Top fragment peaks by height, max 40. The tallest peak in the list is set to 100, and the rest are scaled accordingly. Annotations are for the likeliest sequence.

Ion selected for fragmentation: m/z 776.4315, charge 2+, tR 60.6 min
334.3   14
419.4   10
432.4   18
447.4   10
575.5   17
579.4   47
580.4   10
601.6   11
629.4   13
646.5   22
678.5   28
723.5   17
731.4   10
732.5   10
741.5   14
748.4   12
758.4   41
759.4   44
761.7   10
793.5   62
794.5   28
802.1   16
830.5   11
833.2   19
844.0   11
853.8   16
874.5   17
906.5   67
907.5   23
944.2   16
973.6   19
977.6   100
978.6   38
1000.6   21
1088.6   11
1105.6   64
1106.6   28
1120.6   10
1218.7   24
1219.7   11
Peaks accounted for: 334.3 = b3, 419.4 = a4, 432.4 = y4, 447.4 = b4, 575.5 = b5, 579.4 = y5, 580.4 = y5 M+1, 629.4 = b6-NH3, 646.5 = b6, 678.5 = y6, 741.5 = b7-H2O, 759.4 = b7, 793.5 = y7, 794.5 = y7 M+1, 874.5 = b8, 906.5 = y8, 907.5 = y8 M+1, 973.6 = b9, 977.6 = y9, 978.6 = y9 M+1, 1105.6 = y10, 1106.6 = y10 M+1, 1120.6 = b10, 1218.7 = y11, 1219.7 = y11 M+1
Suggested sequence: YGILQALDVFTGVR [high, 99%]
PTMs: none
Formula: C72H114N18O20
Precursor mass error: +1.8 ppm
Matched intensity: 76%
Bonds covered: 8 of 13
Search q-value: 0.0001
Precursor neutral mass: 1550.848 Da
Residues the ladder does not order: Y1-I3, T11-R14

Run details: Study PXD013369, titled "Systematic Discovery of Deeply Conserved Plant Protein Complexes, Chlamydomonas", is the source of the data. The material is from Chlamydomonas reinhardtii. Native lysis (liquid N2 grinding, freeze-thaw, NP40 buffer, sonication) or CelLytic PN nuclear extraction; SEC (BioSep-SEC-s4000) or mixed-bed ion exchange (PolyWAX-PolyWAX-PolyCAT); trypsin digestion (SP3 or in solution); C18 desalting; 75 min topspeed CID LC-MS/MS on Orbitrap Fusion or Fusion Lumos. Sample conditions: run type: fraction series; material: whole cells; fraction: 50. The proteins were cleaved with trypsin. Fragment ions were generated by CID. Low-resolution MS/MS; allow 0.5 m/z on fragment masses.